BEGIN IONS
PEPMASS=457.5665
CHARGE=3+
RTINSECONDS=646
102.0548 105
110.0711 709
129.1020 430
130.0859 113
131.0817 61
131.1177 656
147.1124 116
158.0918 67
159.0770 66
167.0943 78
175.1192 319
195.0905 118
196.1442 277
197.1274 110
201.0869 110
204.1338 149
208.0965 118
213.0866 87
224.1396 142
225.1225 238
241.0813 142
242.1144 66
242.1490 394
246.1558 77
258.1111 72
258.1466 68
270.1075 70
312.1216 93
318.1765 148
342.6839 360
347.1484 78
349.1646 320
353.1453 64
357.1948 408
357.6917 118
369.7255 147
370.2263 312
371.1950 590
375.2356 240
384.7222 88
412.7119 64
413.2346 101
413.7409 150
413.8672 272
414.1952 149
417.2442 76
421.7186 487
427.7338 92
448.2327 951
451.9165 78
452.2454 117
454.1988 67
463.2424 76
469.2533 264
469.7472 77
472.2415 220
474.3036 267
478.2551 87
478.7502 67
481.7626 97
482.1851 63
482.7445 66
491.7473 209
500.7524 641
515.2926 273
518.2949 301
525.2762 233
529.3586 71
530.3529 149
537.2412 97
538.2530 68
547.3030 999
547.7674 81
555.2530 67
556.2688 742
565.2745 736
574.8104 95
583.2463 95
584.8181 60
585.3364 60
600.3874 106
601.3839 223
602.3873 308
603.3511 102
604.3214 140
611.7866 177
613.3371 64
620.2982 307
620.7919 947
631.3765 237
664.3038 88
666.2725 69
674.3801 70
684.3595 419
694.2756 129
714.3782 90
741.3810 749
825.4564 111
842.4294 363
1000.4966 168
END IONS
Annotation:
175.1192  y1 +R
246.1558  y2 +A
349.1646  y3 +C
448.2327  y4 +V
547.3030  y5 +V
684.3595  y6 +H
342.6839  y6(2+)
741.3810  y7 +G
842.4294  y8 +T
421.7186  y8(2+)
472.2415  y9(2+) +T
1000.4966  y10 +G
500.7524  y10(2+)
565.2745  y11(2+) +E
242.1490  b2 +LQ
371.1950  b3 +E
158.0918  y1-NH3
412.7119  y8-H2O(2+)
491.7473  y10-H2O(2+)
556.2688  y11-H2O(2+)
620.2982  y12-H2O(2+)
620.7919  y12-NH3(2+)
224.1396  b2-H2O
225.1225  b2-NH3
131.0817  int(GT-CO)
159.0770  int(GT)
102.0548  immonium E
110.0711  immonium H
Plausible peptides:
1. LQEGTTGHVVCAR (99%)
PTMs: none
Molecular formula: C56H95N19O19S
Calculated mass: 1369.6772 Da
Precursor error: +0.3 ppm
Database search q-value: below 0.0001
Source protein: Uncharacterized protein (Amuc_1086, B2UR27)
Protein positions: 23-35
Taxon: Akkermansia muciniphila

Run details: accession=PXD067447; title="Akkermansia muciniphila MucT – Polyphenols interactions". Species of origin: Akkermansia muciniphila ATCC BAA-835. Sample details: strain: MucT (ATCC BAA-835); material: cells; medium: basal medium; treatment: vehicle control; time: 21 h. The digesting enzyme was trypsin. MS2 spectra: HCD, acquired on Orbitrap Exploris 480.